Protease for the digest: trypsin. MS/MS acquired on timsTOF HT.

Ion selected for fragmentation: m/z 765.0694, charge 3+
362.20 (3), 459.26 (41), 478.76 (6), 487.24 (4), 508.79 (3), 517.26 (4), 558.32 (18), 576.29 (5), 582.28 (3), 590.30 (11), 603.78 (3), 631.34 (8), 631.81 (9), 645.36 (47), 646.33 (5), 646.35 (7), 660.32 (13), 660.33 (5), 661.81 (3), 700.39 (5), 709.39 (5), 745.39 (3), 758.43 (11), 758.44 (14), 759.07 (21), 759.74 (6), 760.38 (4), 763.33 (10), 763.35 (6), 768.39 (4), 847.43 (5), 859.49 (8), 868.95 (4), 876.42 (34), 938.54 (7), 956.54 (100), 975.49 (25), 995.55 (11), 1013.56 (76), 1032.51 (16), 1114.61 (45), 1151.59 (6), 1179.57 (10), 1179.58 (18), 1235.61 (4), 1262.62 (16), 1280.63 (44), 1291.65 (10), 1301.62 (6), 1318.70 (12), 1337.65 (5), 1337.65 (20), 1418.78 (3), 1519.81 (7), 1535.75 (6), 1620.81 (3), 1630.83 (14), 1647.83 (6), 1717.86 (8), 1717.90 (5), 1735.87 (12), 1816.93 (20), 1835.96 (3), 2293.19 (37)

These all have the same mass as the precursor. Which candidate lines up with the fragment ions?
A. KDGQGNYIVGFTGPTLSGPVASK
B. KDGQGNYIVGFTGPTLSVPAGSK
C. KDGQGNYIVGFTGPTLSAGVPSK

B

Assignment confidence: confident
Peak annotations:
ion	m/z
y4	362.20
y5	459.26
y6	558.32
b11²⁺	590.30
y13²⁺	631.34
b12-H2O²⁺	631.81
y7	645.36
b13-H2O²⁺	660.32
y15-H2O²⁺	700.39
y15²⁺	709.39
y8	758.44
precursor-H2O³⁺	759.07
b7	763.33
b15²⁺	768.39
y9	859.49
b8	876.42
y10-H2O	938.54
y10	956.54
b9	975.49
y11-H2O	995.55
y11	1013.56
b10	1032.51
y12	1114.61
b11	1179.58
b12-H2O	1262.62
b12	1280.63
y14	1318.70
b13	1337.65
b15	1535.75
b16-H2O	1630.83
b17-H2O	1717.86
b17	1735.87
b18-H2O	1816.93
precursor	2293.19